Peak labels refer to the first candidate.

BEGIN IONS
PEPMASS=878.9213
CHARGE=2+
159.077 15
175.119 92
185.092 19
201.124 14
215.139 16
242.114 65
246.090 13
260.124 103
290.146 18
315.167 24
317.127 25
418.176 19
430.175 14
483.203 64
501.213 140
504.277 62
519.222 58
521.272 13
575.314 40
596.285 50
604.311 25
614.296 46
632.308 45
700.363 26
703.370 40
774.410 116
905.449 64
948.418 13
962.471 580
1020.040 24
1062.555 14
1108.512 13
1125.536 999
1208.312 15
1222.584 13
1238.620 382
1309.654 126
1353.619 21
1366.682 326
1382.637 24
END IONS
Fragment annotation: [(175.119, "y1 +R"), (290.146, "y2 +D"), (504.277, "y4 +TI"), (575.314, "y5 +A"), (703.370, "y6 +Q"), (774.410, "y7 +A"), (905.449, "y8 +M"), (962.471, "y9 +G"), (1125.536, "y10 +Y"), (1238.620, "y11 +I"), (1309.654, "y12 +A"), (1366.682, "y13 +G"), (260.124, "b3 +TTG"), (519.222, "b6 +MGA"), (632.308, "b7 +I"), (1108.512, "y10-NH3"), (185.092, "b2-H2O"), (242.114, "b3-H2O"), (430.175, "b5-H2O"), (501.213, "b6-H2O"), (614.296, "b7-H2O"), (604.311, "a7"), (159.077, "int(TG)"), (215.139, "int(TI)"), (246.090, "int(GMG)"), (317.127, "int(GMGA)")]
Assignment: TTGMGAIYGMAQATIDR
Match probability: 99%
Could also be: none
Calculated monoisotopic mass: 1755.8284 Da; Share of listed intensity explained: 91%; Bonds covered: 13 of 16; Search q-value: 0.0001; Protein: Sphingosine-1-phosphate lyase 1 (Sgpl1, Q8R0X7); Measured neutral mass: 1755.828 Da

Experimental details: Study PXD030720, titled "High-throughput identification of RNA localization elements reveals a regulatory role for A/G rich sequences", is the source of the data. The sample is from Mus musculus. Recorded for this sample: material: RNA pull-down eluate from differentiated neuronal cell lysate; extract: desthiobiotinylated RNA affinity purification. Protein digestion was performed with trypsin. Note that the instrument was Q Exactive HF. Peaks come from MaxQuant's processed lists, in which most multiply charged fragments are given as 1+.